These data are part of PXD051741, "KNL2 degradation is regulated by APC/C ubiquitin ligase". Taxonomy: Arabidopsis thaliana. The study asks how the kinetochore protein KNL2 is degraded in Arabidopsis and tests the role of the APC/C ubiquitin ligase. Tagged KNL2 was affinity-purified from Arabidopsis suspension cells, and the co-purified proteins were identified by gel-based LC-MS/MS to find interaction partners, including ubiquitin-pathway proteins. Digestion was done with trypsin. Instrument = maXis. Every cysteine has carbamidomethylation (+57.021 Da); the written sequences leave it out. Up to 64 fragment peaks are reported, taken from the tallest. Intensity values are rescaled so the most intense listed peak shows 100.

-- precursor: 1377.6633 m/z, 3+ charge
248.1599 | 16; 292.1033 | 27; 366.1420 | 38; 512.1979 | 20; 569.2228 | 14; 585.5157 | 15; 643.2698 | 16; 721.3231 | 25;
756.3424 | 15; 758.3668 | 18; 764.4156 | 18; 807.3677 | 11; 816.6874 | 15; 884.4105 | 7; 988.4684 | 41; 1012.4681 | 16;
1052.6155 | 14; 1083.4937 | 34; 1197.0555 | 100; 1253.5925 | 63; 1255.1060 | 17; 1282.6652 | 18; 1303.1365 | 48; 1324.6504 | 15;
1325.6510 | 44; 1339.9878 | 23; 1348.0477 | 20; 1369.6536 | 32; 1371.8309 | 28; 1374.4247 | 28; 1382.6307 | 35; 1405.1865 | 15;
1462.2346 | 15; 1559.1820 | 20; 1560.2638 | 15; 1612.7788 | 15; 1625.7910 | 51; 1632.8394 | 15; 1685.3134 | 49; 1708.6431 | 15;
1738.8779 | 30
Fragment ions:
ion	m/z
y7+	807.3677
y17++	988.4684
y22++	1197.0555
y23++	1253.5925
y24++	1303.1365
y29++	1560.2638
y37+++	1339.9878
b6+	643.2698
b7+	756.3424
b8+	884.4105
b9+	1012.4681
b10+	1083.4937
b12+	1324.6504
b15+	1625.7910
b16+	1738.8779
Hits:
  [Acetyl]-ASEANQLQQAQLAMVLGSDSAPFETLISHLMSSSNEQR - 0.90
Formula: C173H280N50O63S2 | Precursor mass error: -0.1 ppm | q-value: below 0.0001 | Residues the ladder does not order: S2-Q6, Q11-L12, A13-M14, G17-A21, P22-M31, S32-R38